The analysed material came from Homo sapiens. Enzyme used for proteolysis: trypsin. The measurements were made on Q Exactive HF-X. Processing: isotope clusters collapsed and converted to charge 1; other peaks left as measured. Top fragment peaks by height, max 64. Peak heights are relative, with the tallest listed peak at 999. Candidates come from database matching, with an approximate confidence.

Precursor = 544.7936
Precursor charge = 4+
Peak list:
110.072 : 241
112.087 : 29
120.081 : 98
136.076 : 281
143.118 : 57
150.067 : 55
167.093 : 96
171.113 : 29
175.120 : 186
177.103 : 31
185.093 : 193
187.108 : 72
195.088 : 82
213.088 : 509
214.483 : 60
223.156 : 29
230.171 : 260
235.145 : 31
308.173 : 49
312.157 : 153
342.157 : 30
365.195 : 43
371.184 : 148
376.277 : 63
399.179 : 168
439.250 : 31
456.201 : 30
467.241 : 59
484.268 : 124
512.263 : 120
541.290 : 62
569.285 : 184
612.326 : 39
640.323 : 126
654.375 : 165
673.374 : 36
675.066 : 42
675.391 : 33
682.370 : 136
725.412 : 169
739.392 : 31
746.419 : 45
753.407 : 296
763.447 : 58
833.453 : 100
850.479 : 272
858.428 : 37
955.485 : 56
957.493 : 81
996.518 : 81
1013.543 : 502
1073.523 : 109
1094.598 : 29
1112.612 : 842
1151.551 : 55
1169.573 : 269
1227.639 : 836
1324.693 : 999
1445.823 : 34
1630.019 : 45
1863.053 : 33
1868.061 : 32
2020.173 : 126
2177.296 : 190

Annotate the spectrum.
110.07 [H immonium]; 112.09 [R-NH3 immonium]; 120.08 [F immonium]; 136.08 [Y immonium]; 143.12 [IG-CO internal]; 167.09 [GH-CO internal]; 171.11 [IG internal]; 175.12 [y1]; 177.10 [a2]; 185.09 [PD-CO internal]; 195.09 [GH internal]; 213.09 [PD internal]; 230.17 [whole tag]; 308.17 [GHI internal]; 312.16 [VPD internal]; 342.16 [FGH internal]; 365.20 [GHIG internal]; 371.18 [a4]; 399.18 [b4]; 484.27 [a5]; 512.26 [b5]; 541.29 [a6]; 569.29 [b6]; 654.38 [a7]; 682.37 [b7]; 725.41 [a8]; 739.39 [y11-NH3++]; 746.42 [y4-NH3]; 753.41 [b8]; 763.45 [y4]; 833.45 [y5-NH3]; 850.48 [y5]; 996.52 [y6-NH3]; 1013.54 [y6]; 1094.60 [y7-H2O]; 1112.61 [y7]; 1227.64 [y8]; 1324.69 [y9]

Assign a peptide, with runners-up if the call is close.
GFGHIGIAVPDVYSAC[+57.0215]K[+229.1629]R
Estimated probability: 99%

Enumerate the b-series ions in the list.
b4, b5, b6, b7 and b8.